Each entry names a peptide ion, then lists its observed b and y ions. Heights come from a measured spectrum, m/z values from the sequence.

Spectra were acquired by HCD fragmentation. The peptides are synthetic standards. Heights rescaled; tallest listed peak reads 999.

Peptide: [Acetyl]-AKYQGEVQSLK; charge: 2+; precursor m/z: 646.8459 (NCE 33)
147.11; 420 [y1]
242.15; 220 [b2]
260.20; 170 [y2]
347.23; 370 [y3]
405.21; 450 [b3]
475.29; 280 [y4]
533.27; 150 [b4]
574.36; 270 [y5]
590.32; 669 [y10^2+]
703.40; 100 [y6]
719.34; 70 [b6]
760.42; 999 [y7]
818.40; 60 [b7]
888.48; 699 [y8]
1051.54; 949 [y9]

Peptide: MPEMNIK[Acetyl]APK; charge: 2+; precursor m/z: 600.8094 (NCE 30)
147.11; 80 [y1]
229.10; 50 [b2]
244.17; 190 [y2]
315.20; 90 [y3]
358.14; 150 [b3]
485.31; 110 [y4]
486.76; 10 [y8^2+]
489.18; 10 [b4]
535.29; 999 [y9^2+]
598.39; 50 [y5]
603.23; 20 [b5]
712.44; 150 [y6]
716.31; 20 [b6]
843.48; 230 [y7]
886.42; 10 [b7]
957.45; 30 [b8]
972.52; 240 [y8]
1069.57; 230 [y9]

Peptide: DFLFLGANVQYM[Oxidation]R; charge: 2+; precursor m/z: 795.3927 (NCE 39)
175.12; 150 [y1]
263.10; 999 [b2]
322.15; 10 [y2]
376.19; 370 [b3]
485.22; 40 [y3]
523.26; 20 [b4]
613.28; 30 [y4]
712.34; 30 [y5]
826.39; 40 [y6]
897.42; 20 [y7]
954.45; 120 [y8]
1067.53; 40 [y9]

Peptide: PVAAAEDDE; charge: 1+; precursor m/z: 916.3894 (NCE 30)
148.06; 50 [y1]
197.13; 440 [b2]
263.09; 90 [y2]
268.17; 999 [b3]
339.20; 979 [b4]
378.11; 90 [y3]
410.24; 430 [b5]
507.16; 90 [y4]
539.28; 310 [b6]
578.19; 80 [y5]
649.23; 90 [y6]
654.31; 240 [b7]
720.27; 130 [y7]
769.34; 180 [b8]

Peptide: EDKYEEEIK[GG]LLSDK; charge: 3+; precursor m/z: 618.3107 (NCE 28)
147.11; 180 [y1]
245.08; 40 [b2]
262.14; 190 [y2]
288.17; 10 [y5^2+]
349.17; 849 [y3]
373.17; 30 [b3]
397.66; 10 [b6^2+]
409.24; 380 [y6^2+]
462.19; 50 [b7^2+]
462.26; 649 [y4]
465.78; 360 [y7^2+]
518.73; 10 [b8^2+]
530.31; 40 [y8^2+]
536.24; 60 [b4]
575.34; 999 [y5]
594.83; 40 [y9^2+]
639.80; 90 [b9^2+]
659.35; 20 [y10^2+]
665.28; 90 [b5]
696.34; 50 [b10^2+]
740.88; 60 [y11^2+]
752.88; 30 [b11^2+]
794.32; 100 [b6]
804.93; 90 [y12^2+]
817.48; 599 [y6]
853.91; 20 [b13^2+]
862.44; 30 [y13^2+]
923.36; 240 [b7]
930.56; 120 [y7]
1036.45; 160 [b8]
1059.60; 40 [y8]
1188.65; 10 [y9]
1278.58; 20 [b9]

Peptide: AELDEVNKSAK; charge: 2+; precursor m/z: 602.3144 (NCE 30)
147.11; 170 [y1]
201.09; 889 [b2]
305.18; 230 [y3]
314.17; 100 [b3]
445.73; 30 [y8^2+]
502.27; 270 [y9^2+]
547.32; 410 [y5]
646.39; 290 [y6]
657.31; 50 [b6]
775.43; 430 [y7]
890.46; 999 [y8]
899.45; 50 [b8]
1003.54; 779 [y9]

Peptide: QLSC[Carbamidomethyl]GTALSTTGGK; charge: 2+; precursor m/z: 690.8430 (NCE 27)
147.11; 60 [y1]
204.13; 60 [y2]
242.15; 420 [b2]
261.16; 160 [y3]
329.18; 180 [b3]
362.20; 140 [y4]
463.25; 160 [y5]
489.21; 30 [b4]
526.76; 190 [y11^2+]
550.28; 519 [y6]
570.27; 180 [y12^2+]
626.81; 30 [y13^2+]
647.28; 20 [b6]
663.37; 380 [y7]
718.32; 30 [b7]
734.40; 470 [y8]
831.40; 20 [b8]
835.45; 220 [y9]
892.47; 669 [y10]
1052.50; 280 [y11]
1139.54; 999 [y12]

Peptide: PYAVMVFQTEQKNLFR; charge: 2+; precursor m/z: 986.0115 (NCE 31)
175.12; 90 [y1]
261.12; 280 [b2]
322.19; 60 [y2]
332.16; 749 [b3]
431.23; 559 [b4]
435.27; 30 [y3]
549.31; 130 [y4]
562.27; 509 [b5]
655.85; 80 [y10^2+]
661.34; 310 [b6]
677.41; 110 [y5]
705.38; 70 [y11^2+]
770.90; 160 [y12^2+]
805.47; 150 [y6]
808.41; 110 [b7]
820.43; 190 [y13^2+]
855.95; 350 [y14^2+]
934.51; 170 [y7]
936.46; 50 [b8]
937.49; 160 [y15^2+]
1035.56; 360 [y8]
1037.51; 30 [b9]
1163.62; 440 [y9]
1310.69; 999 [y10]
1409.75; 470 [y11]
1422.71; 20 [b12]
1540.79; 569 [y12]
1639.86; 100 [y13]
1710.90; 50 [y14]